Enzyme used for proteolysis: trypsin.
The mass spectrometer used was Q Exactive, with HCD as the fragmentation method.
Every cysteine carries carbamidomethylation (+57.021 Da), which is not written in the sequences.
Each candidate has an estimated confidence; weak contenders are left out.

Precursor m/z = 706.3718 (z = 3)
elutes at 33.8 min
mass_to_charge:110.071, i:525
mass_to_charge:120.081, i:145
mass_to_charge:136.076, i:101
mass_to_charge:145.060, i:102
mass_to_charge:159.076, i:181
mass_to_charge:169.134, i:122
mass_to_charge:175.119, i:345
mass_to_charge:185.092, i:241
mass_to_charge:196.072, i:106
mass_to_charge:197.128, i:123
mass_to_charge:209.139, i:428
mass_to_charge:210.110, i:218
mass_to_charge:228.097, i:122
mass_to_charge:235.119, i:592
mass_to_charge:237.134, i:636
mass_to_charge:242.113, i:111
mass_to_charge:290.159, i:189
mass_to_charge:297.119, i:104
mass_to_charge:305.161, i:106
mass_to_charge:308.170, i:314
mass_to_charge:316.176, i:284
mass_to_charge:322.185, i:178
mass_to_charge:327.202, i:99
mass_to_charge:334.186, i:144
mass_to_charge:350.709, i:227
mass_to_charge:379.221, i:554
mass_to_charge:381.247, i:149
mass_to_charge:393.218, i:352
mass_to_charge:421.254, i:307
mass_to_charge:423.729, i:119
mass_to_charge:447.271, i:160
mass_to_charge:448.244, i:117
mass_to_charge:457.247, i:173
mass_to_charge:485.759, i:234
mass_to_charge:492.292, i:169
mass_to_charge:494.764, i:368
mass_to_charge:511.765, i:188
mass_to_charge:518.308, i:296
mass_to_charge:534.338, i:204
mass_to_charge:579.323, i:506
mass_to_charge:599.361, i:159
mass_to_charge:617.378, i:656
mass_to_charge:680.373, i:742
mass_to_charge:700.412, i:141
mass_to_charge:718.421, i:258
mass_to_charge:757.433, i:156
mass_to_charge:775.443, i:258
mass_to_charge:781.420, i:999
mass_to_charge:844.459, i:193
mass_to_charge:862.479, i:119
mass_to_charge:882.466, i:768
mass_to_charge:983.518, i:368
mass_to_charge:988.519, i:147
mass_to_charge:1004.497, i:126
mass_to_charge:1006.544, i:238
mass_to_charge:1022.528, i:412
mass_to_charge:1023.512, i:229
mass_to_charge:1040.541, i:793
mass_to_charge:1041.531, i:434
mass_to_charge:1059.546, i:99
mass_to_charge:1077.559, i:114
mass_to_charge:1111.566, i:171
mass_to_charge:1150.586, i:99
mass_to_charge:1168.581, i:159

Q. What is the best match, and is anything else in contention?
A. HPVIAVTGSSGAGTTTTSVAFR
Chance of being right: 0.99

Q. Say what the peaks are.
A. {"175.119": "y1 +R", "322.185": "y2 +F", "393.218": "y3 +A", "492.292": "y4 +V", "579.323": "y5 +S", "680.373": "y6 +T", "781.420": "y7 +T", "882.466": "y8 +T", "983.518": "y9 +T", "1040.541": "y10 +G", "1111.566": "y11 +A", "1168.581": "y12 +G", "235.119": "b2 +HP", "334.186": "b3 +V", "447.271": "b4 +I", "518.308": "b5 +A", "617.378": "b6 +V", "718.421": "b7 +T", "775.443": "b8 +G", "862.479": "b9 +S", "1006.544": "b11 +SG", "1077.559": "b12 +A", "305.161": "y2-NH3", "1022.528": "y10-H2O", "1023.512": "y10-NH3", "511.765": "y10-H2O++", "1150.586": "y12-H2O", "316.176": "b3-H2O", "599.361": "b6-H2O", "700.412": "b7-H2O", "350.709": "b7-H2O++", "757.433": "b8-H2O", "379.221": "b8-H2O++", "844.459": "b9-H2O", "988.519": "b11-H2O", "494.764": "b11-H2O++", "1059.546": "b12-H2O", "145.060": "internal-GS", "159.076": "internal-TG", "169.134": "internal-PV-CO", "197.128": "internal-PV", "381.247": "internal-PVIA", "110.071": "H immonium", "120.081": "F immonium"}

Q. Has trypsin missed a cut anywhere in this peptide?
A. No.